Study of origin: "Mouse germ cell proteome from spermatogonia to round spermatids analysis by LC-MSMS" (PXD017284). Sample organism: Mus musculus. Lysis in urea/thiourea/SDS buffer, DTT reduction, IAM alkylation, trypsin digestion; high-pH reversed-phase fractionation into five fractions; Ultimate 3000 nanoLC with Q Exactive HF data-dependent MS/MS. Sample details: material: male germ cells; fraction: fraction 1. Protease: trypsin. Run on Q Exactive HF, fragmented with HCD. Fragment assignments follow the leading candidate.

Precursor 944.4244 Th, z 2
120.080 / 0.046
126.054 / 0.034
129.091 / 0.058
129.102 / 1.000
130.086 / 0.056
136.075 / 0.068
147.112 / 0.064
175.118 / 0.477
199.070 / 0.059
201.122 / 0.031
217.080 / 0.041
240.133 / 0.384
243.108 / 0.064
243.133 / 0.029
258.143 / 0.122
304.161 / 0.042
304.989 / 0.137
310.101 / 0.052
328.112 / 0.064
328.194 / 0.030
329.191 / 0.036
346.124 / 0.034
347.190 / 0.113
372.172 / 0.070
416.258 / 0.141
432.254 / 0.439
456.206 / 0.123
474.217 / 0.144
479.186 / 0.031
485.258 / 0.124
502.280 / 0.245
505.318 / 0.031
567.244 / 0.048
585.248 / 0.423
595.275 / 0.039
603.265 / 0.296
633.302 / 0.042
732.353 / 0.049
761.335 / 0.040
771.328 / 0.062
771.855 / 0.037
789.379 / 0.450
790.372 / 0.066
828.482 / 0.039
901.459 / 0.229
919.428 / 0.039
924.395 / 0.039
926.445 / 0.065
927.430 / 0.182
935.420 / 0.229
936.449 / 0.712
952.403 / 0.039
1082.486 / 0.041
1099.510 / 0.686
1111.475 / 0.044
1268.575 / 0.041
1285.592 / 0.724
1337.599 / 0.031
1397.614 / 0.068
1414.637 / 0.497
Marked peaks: 120.080 -> Imm-F; 136.075 -> Imm-Y; 175.118 -> y1; 199.070 -> b2-H2O; 217.080 -> b2; 240.133 -> int. EK-H2O; 243.108 -> int. GNA; 258.143 -> int. EK; 304.161 -> y2; 328.112 -> b3-H2O; 346.124 -> b3; 432.254 -> y3; 456.206 -> b4-H2O; 474.217 -> b4; 585.248 -> b5-H2O; 603.265 -> b5; 732.353 -> y6; 771.328 -> b6-H2O; 789.379 -> y7; 919.428 -> y8-NH3; 935.420 -> p-H2O²⁺; 936.449 -> y8; 952.403 -> b7; 1082.486 -> y9-NH3; 1099.510 -> y9; 1268.575 -> y10-NH3; 1285.592 -> y10; 1397.614 -> y11-NH3; 1414.637 -> y11
Peptide: ESEKEWYFGNADKER
Assignment confidence: 99%
Lower-ranked matches: none
Modifications: none
Chemical formula: C83H118N22O29
Precursor error: -4.9 ppm
Bonds covered: 11 of 14
Species: Mus musculus
Measured neutral mass: 1886.834 Da